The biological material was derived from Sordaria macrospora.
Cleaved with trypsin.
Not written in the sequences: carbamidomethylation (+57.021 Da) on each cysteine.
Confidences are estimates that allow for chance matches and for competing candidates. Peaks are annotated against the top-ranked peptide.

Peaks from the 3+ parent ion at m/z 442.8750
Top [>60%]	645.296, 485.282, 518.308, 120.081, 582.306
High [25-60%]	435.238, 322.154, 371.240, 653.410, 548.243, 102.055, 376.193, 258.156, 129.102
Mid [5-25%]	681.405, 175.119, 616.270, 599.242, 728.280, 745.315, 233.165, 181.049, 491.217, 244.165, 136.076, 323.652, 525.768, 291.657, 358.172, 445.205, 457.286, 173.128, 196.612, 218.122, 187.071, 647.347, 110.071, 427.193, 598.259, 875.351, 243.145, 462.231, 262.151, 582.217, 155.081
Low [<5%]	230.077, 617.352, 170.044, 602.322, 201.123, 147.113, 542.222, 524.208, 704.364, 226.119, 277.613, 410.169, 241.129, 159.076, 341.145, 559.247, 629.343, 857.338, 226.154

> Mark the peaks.
Imm-E (102.055), Imm-F (120.081), y1 (175.119), y3++ (218.122), b2-NH3 (226.119), b2 (243.145), y2-CH4SO (258.156), y4++ (291.657), y2 (322.154), b3-NH3 (341.145), b3 (358.172), y3-CH4SO (371.240), b4-H2O (427.193), y3 (435.238), b4 (445.205), y4-CH4SO (518.308), b5-NH3 (542.222), b5 (559.247), y4 (582.306), b6-H2O (598.259), b6-NH3 (599.242), b6 (616.270), y5-CH4SO (647.347), b7-NH3 (728.280), b7 (745.315), b8-NH3 (875.351)

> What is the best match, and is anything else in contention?
KNDSNGEFIM[Oxidation]R [99%]

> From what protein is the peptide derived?
Ribosome maturation protein SDO1/SBDS N-terminal domain-containing protein (SMACR_04847, A5AC82), residues 103 to 113.

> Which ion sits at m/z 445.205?
m/z 445.205 is labelled b4, which refers to the first 4 residues (KNDS), charge 1+.

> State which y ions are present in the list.
y1, y2, y3 and y4.

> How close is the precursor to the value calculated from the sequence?
Theoretical m/z 442.8751; mass error -0.2 ppm.